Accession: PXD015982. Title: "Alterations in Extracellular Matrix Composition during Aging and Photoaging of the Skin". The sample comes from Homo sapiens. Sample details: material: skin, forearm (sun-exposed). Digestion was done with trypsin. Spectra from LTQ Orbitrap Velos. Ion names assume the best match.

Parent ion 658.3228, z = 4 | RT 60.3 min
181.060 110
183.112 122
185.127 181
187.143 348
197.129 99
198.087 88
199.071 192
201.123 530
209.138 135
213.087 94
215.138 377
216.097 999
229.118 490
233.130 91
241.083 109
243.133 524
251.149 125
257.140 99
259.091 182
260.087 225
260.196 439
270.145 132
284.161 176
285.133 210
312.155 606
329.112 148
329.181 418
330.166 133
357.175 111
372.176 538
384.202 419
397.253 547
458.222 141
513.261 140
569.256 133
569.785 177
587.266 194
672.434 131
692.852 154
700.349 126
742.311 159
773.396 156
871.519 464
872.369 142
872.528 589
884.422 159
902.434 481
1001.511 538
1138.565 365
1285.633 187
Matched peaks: y2 +LK 260.20; y3 +H 397.25; y6 +NFD 773.40; y7 +E 902.43; y8 +V 1001.51; y9 +H 1138.57; y9++ 569.79; y10 +F 1285.63; y11++ +V 692.85; b2 +SQ 216.10; b3 +L 329.18; b4 +E 458.22; b5 +E 587.27; b6 +I 700.35; y7-H2O 884.42; b2-H2O 198.09; b2-NH3 199.07; b3-NH3 312.16; b5-H2O 569.26; internal-IS-H2O 183.11; internal-IS 201.12; internal-LE-CO 215.14; internal-VE 229.12; internal-EE-H2O 241.08; internal-LE 243.13; internal-HL 251.15; internal-FH-CO 257.14; internal-EE 259.09; internal-SGD 260.09; internal-FH 285.13; internal-EIS 330.17; internal-LEE 372.18; internal-VFH 384.20
Call: SQLEEISGDSSLVFHVENFDHLK
Estimated confidence: 99%
Alternatives: none close
Modified residues: none
Formula: C116H176N30O40
Theoretical neutral mass: 2629.2660 Da
Error: -1.5 ppm
Intensity explained: 76%
Cleavages seen: 13 of 22
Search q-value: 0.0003
Protein: Collagen alpha-5(VI) chain (COL6A5, A8TX70)
Protein's organism: Homo sapiens
Precursor neutral mass: 2629.262 Da
Residues the ladder does not order: S1-Q2, S7-L12, N18-D20, L22-K23